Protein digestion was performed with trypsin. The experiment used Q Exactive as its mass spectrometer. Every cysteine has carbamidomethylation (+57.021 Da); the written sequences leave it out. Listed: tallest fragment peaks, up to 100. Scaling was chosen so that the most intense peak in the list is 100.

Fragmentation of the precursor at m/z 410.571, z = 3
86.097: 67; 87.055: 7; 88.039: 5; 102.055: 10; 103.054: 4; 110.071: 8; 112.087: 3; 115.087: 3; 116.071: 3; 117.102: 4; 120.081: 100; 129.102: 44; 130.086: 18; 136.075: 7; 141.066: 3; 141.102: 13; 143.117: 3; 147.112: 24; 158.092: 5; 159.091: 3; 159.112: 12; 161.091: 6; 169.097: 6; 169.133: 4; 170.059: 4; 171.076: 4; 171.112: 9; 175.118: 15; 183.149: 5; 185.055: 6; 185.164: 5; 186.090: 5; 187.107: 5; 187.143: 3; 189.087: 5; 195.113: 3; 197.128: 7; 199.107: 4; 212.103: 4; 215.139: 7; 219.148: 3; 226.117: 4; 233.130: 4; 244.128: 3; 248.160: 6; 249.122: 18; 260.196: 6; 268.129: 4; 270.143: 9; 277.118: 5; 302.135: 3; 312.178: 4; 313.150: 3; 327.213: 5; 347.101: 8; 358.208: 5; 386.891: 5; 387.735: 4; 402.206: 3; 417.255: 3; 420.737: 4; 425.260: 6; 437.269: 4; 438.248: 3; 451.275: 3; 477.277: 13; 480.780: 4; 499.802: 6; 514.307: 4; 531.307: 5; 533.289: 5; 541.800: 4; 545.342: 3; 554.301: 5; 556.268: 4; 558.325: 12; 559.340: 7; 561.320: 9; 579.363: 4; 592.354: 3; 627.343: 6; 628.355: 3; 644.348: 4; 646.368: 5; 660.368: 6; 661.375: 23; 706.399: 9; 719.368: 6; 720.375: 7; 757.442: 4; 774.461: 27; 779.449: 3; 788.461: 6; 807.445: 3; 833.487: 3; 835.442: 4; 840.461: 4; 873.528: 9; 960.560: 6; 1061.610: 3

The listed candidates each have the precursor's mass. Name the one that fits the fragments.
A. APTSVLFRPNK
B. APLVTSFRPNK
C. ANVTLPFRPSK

The answer is A, APTSVLFRPNK.

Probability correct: 0.99
What each peak is: [(120.081, "imm(F)"), (86.097, "imm(L/I)"), (129.102, "y1-H2O+"), (774.461, "y6+"), (147.112, "y1+"), (661.375, "y5+"), (130.086, "y1-NH3+"), (141.102, "a2+"), (159.112, "internal SV-CO"), (873.528, "y7+"), (270.143, "b3+"), (171.112, "internal PT-CO"), (87.055, "imm(N)"), (960.560, "y8+"), (169.097, "b2+"), (161.091, "internal TS-CO"), (533.289, "b10-H2O++"), (189.087, "internal TS"), (531.307, "y9++"), (386.891, "y10+++"), (187.107, "internal SV"), (358.208, "y3+"), (480.780, "y8++"), (644.348, "y5-NH3+"), (387.735, "y6++"), (437.269, "y7++"), (199.107, "internal PT"), (514.307, "y4+"), (212.103, "internal PN"), (757.442, "y6-NH3+"), (171.076, "internal TS-H2O"), (1061.610, "y9+"), (112.087, "imm(R-NH3)"), (244.128, "y2-NH3+")]